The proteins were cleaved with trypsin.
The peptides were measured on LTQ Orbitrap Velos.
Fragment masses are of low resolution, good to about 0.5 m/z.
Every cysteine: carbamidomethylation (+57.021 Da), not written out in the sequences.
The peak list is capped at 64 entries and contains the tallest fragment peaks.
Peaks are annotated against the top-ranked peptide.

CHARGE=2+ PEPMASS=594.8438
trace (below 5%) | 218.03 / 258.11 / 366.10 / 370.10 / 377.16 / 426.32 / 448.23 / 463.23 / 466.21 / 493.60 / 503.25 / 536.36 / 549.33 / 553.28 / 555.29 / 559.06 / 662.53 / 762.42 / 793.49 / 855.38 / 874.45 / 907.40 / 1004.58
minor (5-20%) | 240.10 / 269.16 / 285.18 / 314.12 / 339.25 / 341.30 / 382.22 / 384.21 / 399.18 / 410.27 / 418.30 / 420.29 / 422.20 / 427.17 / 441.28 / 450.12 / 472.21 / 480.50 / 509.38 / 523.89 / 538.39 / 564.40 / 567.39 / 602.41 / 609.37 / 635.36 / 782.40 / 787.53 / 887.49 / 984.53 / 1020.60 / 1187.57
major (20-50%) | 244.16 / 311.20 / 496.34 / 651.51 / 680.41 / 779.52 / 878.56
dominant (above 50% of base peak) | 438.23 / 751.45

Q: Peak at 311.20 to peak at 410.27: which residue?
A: The observed gap, 99.07, agrees with the residue mass of valine (V), 99.07.

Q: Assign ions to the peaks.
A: b3 at 240.10 | y2 at 244.16 | b4 at 311.20 | y3 at 341.30 | a5 at 382.22 | b5 at 410.27 | y4-H2O at 420.29 | y4 at 438.23 | y5 at 509.38 | b6 at 538.39 | b7 at 609.37 | y7 at 651.51 | b8 at 680.41 | b9 at 751.45 | y8-NH3 at 762.42 | y8 at 779.52 | y9 at 878.56 | y11 at 1020.60

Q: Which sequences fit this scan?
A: PAAAVQAAAPPPK
Estimated probability: 99%

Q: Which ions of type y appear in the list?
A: y2, y3, y4, y5, y7, y8, y9 and y11.

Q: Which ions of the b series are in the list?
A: b3, b4, b5, b6, b7, b8 and b9.